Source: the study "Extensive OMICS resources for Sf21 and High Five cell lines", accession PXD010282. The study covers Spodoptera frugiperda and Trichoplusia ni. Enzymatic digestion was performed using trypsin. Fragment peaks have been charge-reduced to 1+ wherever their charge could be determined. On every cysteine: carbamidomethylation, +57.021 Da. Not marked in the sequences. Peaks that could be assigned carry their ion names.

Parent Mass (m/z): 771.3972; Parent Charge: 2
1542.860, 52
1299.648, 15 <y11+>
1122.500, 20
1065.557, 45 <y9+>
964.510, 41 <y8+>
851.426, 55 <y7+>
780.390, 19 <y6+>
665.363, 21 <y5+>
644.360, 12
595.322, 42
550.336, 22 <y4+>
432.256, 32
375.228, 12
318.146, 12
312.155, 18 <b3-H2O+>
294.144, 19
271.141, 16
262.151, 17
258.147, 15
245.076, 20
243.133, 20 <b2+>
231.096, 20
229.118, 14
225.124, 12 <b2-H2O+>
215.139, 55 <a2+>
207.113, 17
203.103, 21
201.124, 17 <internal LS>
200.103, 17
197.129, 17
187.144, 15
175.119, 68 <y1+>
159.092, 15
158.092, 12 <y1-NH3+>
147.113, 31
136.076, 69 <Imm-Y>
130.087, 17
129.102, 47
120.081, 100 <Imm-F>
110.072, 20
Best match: ELSFTLADDVYLR 99%
Theoretical neutral mass: 1540.7773 Da
Error: +1.6 ppm
Explained intensity: 53%
Backbone bonds with an ion: 8 of 12
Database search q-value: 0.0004
Neutral mass: 1540.780 Da